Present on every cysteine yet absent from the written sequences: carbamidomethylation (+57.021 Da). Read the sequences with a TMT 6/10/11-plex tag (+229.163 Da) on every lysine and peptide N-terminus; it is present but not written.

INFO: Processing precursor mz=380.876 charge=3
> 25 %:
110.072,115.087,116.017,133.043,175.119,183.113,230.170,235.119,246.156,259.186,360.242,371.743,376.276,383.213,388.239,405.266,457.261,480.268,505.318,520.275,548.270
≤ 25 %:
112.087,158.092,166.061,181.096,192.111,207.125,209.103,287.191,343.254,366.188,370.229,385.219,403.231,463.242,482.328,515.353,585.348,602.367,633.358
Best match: GTCLPHAR, 0.99
Chemical formula: C45[13C]4H82N15[15N]O13S | Matched intensity: 60% | Cleavages seen: 7 of 7 | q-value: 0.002 | Protein's organism: Homo sapiens | Specificity: one end was not made by the enzyme
Labelled peaks:
- y1, 175.12
- y2, 246.16
- y3, 383.21
- y3^2+, 192.11
- y4, 480.27
- b1, 287.19
- b2, 388.24
- b3, 548.27
- y1-NH3, 158.09
- y3-NH3, 366.19
- y4-NH3, 463.24
- b2-H2O, 370.23
- a2, 360.24
- a3, 520.28
- int(PH-CO), 207.13
- int(HA), 209.10
- int(PH), 235.12
- H immonium, 110.07
- R-NH3 immonium, 112.09
- C(cam) immonium, 133.04
- tag ion, 230.17

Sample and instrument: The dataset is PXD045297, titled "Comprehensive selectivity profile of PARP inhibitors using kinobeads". The sample is from Homo sapiens. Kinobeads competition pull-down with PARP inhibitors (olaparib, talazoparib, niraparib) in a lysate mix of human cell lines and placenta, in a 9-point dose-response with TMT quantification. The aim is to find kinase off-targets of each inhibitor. Lysate mix (HEK293, K-562, placenta, HepG2) incubated with kinobeads and inhibitor dose series (30 uM start, 5-fold dilution); TMT labelled, no offline fractionation, Orbitrap LC-MS/MS. Conditions of this sample: material: lysate mix of HEK293, K-562, HepG2 cells and placenta; method: kinobeads pull-down, TMT labelled. The digesting enzyme was trypsin.